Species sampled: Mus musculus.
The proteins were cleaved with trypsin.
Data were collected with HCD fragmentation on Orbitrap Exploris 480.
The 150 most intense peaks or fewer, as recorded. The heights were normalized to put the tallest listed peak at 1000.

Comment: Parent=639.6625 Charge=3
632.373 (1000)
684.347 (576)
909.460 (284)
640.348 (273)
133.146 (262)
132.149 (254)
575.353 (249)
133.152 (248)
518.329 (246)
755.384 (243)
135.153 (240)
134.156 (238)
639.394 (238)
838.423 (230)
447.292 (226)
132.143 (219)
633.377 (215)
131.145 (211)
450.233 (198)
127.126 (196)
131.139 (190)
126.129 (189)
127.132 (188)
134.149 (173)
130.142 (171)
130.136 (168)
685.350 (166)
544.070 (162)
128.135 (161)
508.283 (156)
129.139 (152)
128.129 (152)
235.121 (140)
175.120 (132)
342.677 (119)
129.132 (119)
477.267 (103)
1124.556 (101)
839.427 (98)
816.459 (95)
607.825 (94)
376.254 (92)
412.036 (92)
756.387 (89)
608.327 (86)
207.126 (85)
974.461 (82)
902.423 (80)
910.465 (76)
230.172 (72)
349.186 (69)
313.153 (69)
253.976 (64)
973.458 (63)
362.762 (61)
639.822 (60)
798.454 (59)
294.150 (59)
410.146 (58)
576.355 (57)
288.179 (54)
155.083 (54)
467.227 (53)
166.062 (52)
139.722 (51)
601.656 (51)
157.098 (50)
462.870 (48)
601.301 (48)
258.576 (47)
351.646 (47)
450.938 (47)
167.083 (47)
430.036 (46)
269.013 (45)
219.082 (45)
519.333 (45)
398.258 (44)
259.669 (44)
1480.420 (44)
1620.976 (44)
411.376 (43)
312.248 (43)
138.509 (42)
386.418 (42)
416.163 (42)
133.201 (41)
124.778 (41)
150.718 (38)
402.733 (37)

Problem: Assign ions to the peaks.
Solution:
y1 +R	175.120
y3 +SS	349.186
y4 +T	450.233
y5^2+ +H	294.150
y6 +P	684.347
y6^2+	342.677
y7 +A	755.384
y8 +M(+15.99)	902.423
y9 +A	973.458
b1 +(+304.21)-A	376.254
b2 +A	447.292
b3 +A	518.329
b4 +G	575.353
b5 +G	632.373
b7 +PS	816.459
y8-CH4SO	838.423
y9-CH4SO	909.460
y11-CH4SO	1124.556
b7-H2O	798.454
GP internal	155.083
PH-CO internal	207.126
AM(+15.99) internal	219.082
PH internal	235.121
PSQ internal	313.153
tag reporter	126.129
tag reporter	127.126
tag reporter	127.132
tag reporter	128.129
tag reporter	128.135
tag reporter	129.132
tag reporter	129.139
tag reporter	130.136
tag reporter	130.142
tag reporter	131.139
tag reporter	131.145
tag reporter	132.143
tag reporter	132.149
tag reporter	133.146
tag reporter	133.152
tag reporter	134.149
tag reporter	134.156
tag reporter	135.153
b3 M+1	519.333
b4 M+1	576.355
b5 M+1	633.377
y6 M+1	685.350
y7 M+1	756.387
y8-CH4SO M+1	839.427
y9-CH4SO M+1	910.465

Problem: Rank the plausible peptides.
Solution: (+304.21)-AAAGGPSQAM(+15.99)APHTSSR - confident

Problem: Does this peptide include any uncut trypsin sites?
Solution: No missed sites.

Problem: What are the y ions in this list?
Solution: y1, y3, y4, y5, y6, y7, y8 and y9.

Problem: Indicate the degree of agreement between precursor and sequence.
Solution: That is an error of +8.4 ppm, since the calculated m/z is 639.6571.

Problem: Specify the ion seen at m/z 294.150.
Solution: Assignment for m/z 294.150: y5^2+, i.e. the last 5 residues (HTSSR), charge 2+.